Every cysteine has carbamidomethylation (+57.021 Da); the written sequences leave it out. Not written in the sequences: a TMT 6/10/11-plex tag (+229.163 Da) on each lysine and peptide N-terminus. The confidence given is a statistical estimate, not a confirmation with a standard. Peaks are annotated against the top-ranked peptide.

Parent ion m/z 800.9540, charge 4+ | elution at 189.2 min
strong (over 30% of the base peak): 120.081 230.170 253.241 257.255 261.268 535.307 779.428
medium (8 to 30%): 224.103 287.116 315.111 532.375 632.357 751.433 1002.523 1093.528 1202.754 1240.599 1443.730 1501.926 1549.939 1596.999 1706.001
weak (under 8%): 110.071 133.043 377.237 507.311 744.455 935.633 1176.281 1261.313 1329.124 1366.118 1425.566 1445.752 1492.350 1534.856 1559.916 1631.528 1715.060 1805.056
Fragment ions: y2 +KR (532.375); y4 +PD (744.455); y6 +TK (1202.754); y9 +SLV (1501.926); y11 +NV (1715.060); b1 +F (377.237); b3 +SA (535.307); b4 +P (632.357); b5 +F (779.428); b8 +PGC (1093.528); b9 +F (1240.599); a3 (507.311); a5 (751.433); int PGC (315.111); immonium F (120.081); immonium C(cam) (133.043); whole tag (230.170)
Suggested sequence: FSAPFPGCFVFNVSLVTKPDKR
Reliability: confident
Other possibilities: none in contention
Modifications: only the fixed ones
Calculated monoisotopic mass: 3199.7825 Da
Explained intensity: 56%
Cleavages seen: 11 of 21
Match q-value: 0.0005
Protein: C1q domain-containing protein (MGAL_10B058542, A0A8B6DVP0)
Taxon: Mytilus galloprovincialis
Observed mass: 3199.787 Da
Residues whose order the peaks leave open: S2-A3, P6-C8, V10-F11, N12-V13, S14-V16, T17-K18, P19-D20, K21-R22

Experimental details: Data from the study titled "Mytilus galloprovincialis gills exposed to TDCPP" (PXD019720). The sample material stems from Mytilus galloprovincialis. Protease used: trypsin. Instrument used: LTQ Orbitrap Elite.